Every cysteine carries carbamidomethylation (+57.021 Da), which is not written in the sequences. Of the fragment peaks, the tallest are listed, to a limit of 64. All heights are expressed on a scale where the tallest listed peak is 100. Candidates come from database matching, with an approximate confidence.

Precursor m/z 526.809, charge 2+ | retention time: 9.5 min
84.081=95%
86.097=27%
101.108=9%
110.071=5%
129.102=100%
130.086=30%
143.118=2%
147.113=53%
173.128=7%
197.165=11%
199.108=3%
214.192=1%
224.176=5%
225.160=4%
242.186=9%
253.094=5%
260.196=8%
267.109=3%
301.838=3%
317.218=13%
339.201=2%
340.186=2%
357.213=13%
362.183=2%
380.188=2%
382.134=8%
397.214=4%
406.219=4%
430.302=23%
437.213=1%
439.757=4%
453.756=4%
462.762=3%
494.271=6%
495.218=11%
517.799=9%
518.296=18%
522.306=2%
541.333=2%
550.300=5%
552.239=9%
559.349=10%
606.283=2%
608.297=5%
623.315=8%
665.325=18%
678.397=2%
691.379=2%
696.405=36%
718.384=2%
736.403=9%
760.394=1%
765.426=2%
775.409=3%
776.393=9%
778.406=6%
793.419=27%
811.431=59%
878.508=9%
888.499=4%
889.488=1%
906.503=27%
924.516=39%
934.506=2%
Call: KLDHELGIK - confident
Formula: C47H81N13O14
Backbone bonds with an ion: 8 of 8
Source protein: isopentenyl-diphosphate Delta-isomerase (SMACR_04800, A0A8S9A3L4)
Protein positions: 140-148
Species: Sordaria macrospora
Measured neutral mass: 1051.603 Da
Order taken from the database: none
Peak assignments:
84.081: imm K-NH3
86.097: imm L/I
101.108: a1
110.071: imm H
129.102: y1-H2O
130.086: y1-NH3
147.113: y1
214.192: a2
224.176: b2-H2O
225.160: b2-NH3
242.186: b2
253.094: DH internal
260.196: y2
267.109: HE internal
317.218: y3
339.201: b3-H2O
340.186: b3-NH3
357.213: b3
382.134: DHE internal
397.214: b7++
406.219: y7++
430.302: y4
437.213: HELG internal
453.756: b8++
462.762: y8++
494.271: b4
495.218: LDHE internal
517.799: precursor-H2O++
518.296: precursor-NH3++
541.333: y5-H2O
559.349: y5
606.283: b5-NH3
623.315: b5
678.397: y6-H2O
696.405: y6
718.384: b6-H2O
736.403: b6
765.426: a7
775.409: b7-H2O
776.393: b7-NH3
793.419: b7
811.431: y7
878.508: a8
888.499: b8-H2O
906.503: b8
924.516: y8

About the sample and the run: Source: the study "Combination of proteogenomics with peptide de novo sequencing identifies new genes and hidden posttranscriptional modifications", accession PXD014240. The sample originates from Sordaria macrospora. Conditions of this sample: strain: R19027 (wild type); genotype: wild type; genome: PRJNA391581; material: mycelium; time: 7 days; medium: BMM liquid medium; method: trypsin digestion, pH 8. Cleavage enzyme: trypsin.